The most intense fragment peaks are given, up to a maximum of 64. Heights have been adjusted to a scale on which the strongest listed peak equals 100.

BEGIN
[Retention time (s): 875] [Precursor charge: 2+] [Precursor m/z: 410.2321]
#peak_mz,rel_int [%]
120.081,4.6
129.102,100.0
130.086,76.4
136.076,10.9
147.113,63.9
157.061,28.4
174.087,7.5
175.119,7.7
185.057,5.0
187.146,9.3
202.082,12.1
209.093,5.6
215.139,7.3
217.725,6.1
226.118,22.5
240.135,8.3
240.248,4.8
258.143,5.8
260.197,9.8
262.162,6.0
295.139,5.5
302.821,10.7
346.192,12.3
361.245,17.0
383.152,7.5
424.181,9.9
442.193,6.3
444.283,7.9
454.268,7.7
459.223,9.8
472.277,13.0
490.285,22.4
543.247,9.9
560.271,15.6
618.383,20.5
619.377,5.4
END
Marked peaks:
129.10,y1-H2O
130.09,y1-NH3
147.11,y1
174.09,a2
185.06,b2-NH3
187.15,int(TI-CO)
202.08,b2
215.14,int(TI)
240.14,int(KE-H2O)
258.14,int(KE)
260.20,y2
361.25,y3
442.19,b4-NH3
459.22,b4
472.28,y4-H2O
490.29,y4
543.25,b5-NH3
560.27,b5
618.38,y5
Putative IDs: {"SNKETIK": 0.99}
Mods: none; Molecular formula: C34H62N10O13; Precursor mass error: -0.2 ppm; Backbone bonds with an ion: 5 of 6; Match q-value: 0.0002; From protein: Large ribosomal subunit protein uL24 (rplX, B4F1J5); Residues: 98-104; Observed mass: 818.450 Da

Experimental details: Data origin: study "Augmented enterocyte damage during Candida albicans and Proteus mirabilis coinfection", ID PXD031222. Species in the dataset: Candida albicans and Proteus mirabilis HI4320. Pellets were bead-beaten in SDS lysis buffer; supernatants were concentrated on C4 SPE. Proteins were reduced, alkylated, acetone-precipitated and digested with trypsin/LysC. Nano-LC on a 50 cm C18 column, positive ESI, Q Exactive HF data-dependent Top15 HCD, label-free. Recorded for this sample: strain: HI4320; medium: KBM cell culture medium; treatment: none (unconditioned medium); time: 5 h. Protein cleavage by trypsin. Instrument of acquisition: Q Exactive HF.